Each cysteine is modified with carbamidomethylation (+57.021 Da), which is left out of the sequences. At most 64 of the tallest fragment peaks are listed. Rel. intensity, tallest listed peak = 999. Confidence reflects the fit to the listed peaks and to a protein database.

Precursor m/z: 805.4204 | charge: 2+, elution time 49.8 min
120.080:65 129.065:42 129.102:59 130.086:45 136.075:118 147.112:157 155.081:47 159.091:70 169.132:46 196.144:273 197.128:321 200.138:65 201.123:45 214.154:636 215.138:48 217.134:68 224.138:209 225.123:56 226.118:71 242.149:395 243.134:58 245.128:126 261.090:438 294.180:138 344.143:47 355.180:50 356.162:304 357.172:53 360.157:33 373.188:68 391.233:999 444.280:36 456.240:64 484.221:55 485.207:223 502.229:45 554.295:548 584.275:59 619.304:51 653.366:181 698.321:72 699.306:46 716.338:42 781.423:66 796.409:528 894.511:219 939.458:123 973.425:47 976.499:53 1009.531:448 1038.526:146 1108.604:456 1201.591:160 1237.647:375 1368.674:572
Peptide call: QLMEVDLKVMQ[Deamidated]FK (prob. 75%)
Precursor neutral mass: 1608.826 Da
Assigned peaks:
120.08 imm(F)
129.10 y1-H2O
130.09 y1-NH3
147.11 y1
214.15 a2
224.14 b2-H2O
225.12 b2-NH3
242.15 b2
261.09 internal ME
294.18 y2
344.14 internal EVD
355.18 b3-H2O
356.16 b3-NH3
360.16 internal MEV
373.19 b3
484.22 b4-H2O
485.21 b4-NH3
502.23 b4
584.28 b5-NH3
698.32 b6-H2O
699.31 b6-NH3
781.42 y6
796.41 precursor-H2O^2+
894.51 y7
1009.53 y8
1108.60 y9
1237.65 y10
1368.67 y11

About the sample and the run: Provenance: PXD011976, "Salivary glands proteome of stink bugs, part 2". Organism of origin: Nezara viridula. The sample: material: salivary glands; sex and stage: mature female; extract: soluble protein extract, trypsin digest. Protein digestion was performed with trypsin. Measured on Q Exactive Plus.